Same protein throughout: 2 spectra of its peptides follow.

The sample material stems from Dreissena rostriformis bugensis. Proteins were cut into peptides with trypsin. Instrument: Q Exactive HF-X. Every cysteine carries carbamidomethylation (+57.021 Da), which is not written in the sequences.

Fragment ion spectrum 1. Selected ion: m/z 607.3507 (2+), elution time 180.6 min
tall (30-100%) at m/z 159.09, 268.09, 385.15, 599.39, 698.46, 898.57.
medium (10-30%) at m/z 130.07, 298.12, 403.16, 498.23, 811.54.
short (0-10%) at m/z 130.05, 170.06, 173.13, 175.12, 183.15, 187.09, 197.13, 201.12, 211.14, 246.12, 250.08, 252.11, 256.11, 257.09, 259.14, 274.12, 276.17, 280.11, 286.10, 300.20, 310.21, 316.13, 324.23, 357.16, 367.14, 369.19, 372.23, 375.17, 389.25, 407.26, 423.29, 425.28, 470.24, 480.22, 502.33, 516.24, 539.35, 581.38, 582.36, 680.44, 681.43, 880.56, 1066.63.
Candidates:
1. (ac)-SWSLVPLLTR - confident
Fragment annotation:
m/z 175.12: y1 +R
m/z 276.17: y2 +T
m/z 389.25: y3 +L
m/z 502.33: y4 +L
m/z 599.39: y5 +P
m/z 300.20: y5++
m/z 698.46: y6 +V
m/z 811.54: y7 +L
m/z 898.57: y8 +S
m/z 130.05: b1 +(ac)-S
m/z 316.13: b2 +W
m/z 403.16: b3 +S
m/z 516.24: b4 +L
m/z 259.14: y2-NH3
m/z 372.23: y3-NH3
m/z 581.38: y5-H2O
m/z 582.36: y5-NH3
m/z 680.44: y6-H2O
m/z 681.43: y6-NH3
m/z 880.56: y8-H2O
m/z 1066.63: y9-H2O
m/z 298.12: b2-H2O
m/z 385.15: b3-H2O
m/z 498.23: b4-H2O
m/z 375.17: a3
m/z 173.13: int(SL-CO)
m/z 183.15: int(PL-CO)
m/z 197.13: int(VP)
m/z 201.12: int(SL)
m/z 211.14: int(PL)
m/z 246.12: int(WS-CO)
m/z 256.11: int(WS-H2O)
m/z 274.12: int(WS)
m/z 310.21: int(LVP)
m/z 324.23: int(PLL)
m/z 423.29: int(LVPL)
m/z 425.28: int(PLLT)
m/z 159.09: W immonium

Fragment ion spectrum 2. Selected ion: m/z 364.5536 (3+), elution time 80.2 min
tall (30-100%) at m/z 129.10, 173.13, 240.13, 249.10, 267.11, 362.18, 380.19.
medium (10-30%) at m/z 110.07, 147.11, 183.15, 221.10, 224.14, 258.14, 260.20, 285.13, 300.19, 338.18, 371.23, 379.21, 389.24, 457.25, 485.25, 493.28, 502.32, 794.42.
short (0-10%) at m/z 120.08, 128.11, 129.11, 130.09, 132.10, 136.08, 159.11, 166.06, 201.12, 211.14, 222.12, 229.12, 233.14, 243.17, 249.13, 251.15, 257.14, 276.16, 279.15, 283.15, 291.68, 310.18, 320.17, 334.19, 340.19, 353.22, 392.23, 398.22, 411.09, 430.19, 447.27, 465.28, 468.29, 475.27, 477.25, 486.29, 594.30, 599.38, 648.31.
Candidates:
1. EHLIPIEKL - confident
Fragment annotation:
m/z 132.10: y1 +L
m/z 260.20: y2 +K
m/z 389.24: y3 +E
m/z 502.32: y4 +I
m/z 599.38: y5 +P
m/z 300.19: y5++
m/z 267.11: b2 +EH
m/z 380.19: b3 +L
m/z 493.28: b4 +I
m/z 243.17: y2-NH3
m/z 371.23: y3-H2O
m/z 291.68: y5-NH3++
m/z 249.10: b2-H2O
m/z 362.18: b3-H2O
m/z 475.27: b4-H2O
m/z 465.28: a4
m/z 183.15: int(IP-CO)
m/z 211.14: int(IP)
m/z 240.13: int(EK-H2O)
m/z 251.15: int(HL)
m/z 258.14: int(EK)
m/z 340.19: int(PIE)
m/z 110.07: H immonium

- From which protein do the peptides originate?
  SHSP domain-containing protein (DPMN_089062, A0A9D4KV85, Dreissena polymorpha).

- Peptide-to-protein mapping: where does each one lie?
  SWSLVPLLTR (2-11), EHLIPIEKL (165-173).

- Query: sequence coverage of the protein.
  Covered: 19 of 173 residues = 11%.